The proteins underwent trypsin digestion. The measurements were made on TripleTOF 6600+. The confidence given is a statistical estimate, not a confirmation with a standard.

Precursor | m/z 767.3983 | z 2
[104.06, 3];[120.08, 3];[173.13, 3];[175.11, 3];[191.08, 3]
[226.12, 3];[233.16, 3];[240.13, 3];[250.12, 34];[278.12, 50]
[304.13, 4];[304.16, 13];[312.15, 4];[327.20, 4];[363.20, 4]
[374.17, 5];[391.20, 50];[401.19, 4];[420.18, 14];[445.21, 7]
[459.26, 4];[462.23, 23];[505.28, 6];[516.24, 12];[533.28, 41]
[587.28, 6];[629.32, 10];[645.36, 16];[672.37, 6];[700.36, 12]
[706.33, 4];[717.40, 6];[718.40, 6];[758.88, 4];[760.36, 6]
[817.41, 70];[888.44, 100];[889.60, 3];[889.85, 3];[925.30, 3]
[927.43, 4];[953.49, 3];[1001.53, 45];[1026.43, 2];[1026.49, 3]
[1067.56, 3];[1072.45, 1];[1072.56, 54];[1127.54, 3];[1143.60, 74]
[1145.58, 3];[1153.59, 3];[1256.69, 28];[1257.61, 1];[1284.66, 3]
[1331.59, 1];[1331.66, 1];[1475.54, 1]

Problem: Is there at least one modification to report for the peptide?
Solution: None.

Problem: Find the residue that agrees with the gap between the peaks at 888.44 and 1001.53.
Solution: The distance between the peaks is 113.09, which fits the residue mass of leucine or isoleucine (L/I), 113.08.

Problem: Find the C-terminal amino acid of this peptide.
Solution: R, arginine.

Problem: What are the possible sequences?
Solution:
  NYIAAIAGDLIDER: very strong, 99%

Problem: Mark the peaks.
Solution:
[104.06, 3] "unknown";[120.08, 3] "unknown";[173.13, 3] "unknown";[175.11, 3] "unknown";[191.08, 3] "unknown"
[226.12, 3] "unknown";[233.16, 3] "unknown";[240.13, 3] "unknown";[250.12, 34] "a2";[278.12, 50] "b2"
[304.13, 4] "unknown";[304.16, 13] "y2";[312.15, 4] "unknown";[327.20, 4] "int AAIA";[363.20, 4] "unknown"
[374.17, 5] "b3-NH3";[391.20, 50] "b3";[401.19, 4] "unknown";[420.18, 14] "unknown";[445.21, 7] "b4-NH3"
[459.26, 4] "unknown";[462.23, 23] "b4";[505.28, 6] "unknown";[516.24, 12] "b5-NH3";[533.28, 41] "b5"
[587.28, 6] "unknown";[629.32, 10] "b6-NH3";[645.36, 16] "y5";[672.37, 6] "unknown";[700.36, 12] "b7-NH3"
[706.33, 4] "unknown";[717.40, 6] "b7";[718.40, 6] "unknown";[758.88, 4] "precursor-NH3 2+";[760.36, 6] "unknown"
[817.41, 70] "y7";[888.44, 100] "y8";[889.60, 3] "unknown";[889.85, 3] "unknown";[925.30, 3] "unknown"
[927.43, 4] "unknown";[953.49, 3] "unknown";[1001.53, 45] "y9";[1026.43, 2] "unknown";[1026.49, 3] "unknown"
[1067.56, 3] "unknown";[1072.45, 1] "unknown";[1072.56, 54] "y10";[1127.54, 3] "unknown";[1143.60, 74] "y11"
[1145.58, 3] "unknown";[1153.59, 3] "unknown";[1256.69, 28] "y12";[1257.61, 1] "unknown";[1284.66, 3] "unknown"
[1331.59, 1] "unknown";[1331.66, 1] "unknown";[1475.54, 1] "unknown"

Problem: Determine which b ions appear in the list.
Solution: b2, b3, b4, b5 and b7.